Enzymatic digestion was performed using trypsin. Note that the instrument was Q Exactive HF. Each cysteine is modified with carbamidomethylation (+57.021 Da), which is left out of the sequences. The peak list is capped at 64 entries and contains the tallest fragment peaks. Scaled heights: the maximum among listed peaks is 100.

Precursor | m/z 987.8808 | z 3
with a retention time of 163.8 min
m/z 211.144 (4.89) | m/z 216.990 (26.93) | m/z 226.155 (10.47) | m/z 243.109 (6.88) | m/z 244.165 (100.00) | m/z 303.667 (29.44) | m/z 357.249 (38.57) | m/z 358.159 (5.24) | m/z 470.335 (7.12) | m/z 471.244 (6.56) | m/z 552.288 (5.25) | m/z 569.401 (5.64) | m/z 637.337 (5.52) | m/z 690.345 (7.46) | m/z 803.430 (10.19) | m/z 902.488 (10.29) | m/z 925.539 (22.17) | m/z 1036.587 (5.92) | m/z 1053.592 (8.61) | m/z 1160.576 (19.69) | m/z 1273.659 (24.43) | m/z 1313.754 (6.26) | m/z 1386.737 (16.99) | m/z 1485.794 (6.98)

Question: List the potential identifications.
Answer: EVELLGKEFDLLVYFLQNQNVILPK (prob. 99%)

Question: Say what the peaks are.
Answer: 211.144 int(LP) | 226.155 y2-H2O | 243.109 int(QN) | 244.165 y2 | 357.249 y3 | 358.159 b3 | 470.335 y4 | 471.244 b4 | 569.401 y5 | 637.337 b11++ | 925.539 y8 | 1036.587 y9-NH3 | 1053.592 y9 | 1160.576 b10 | 1273.659 b11 | 1313.754 y11 | 1386.737 b12 | 1485.794 b13

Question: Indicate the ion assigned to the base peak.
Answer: The signal at m/z 244.165 corresponds to y2, namely the last 2 residues (PK), charge 1+.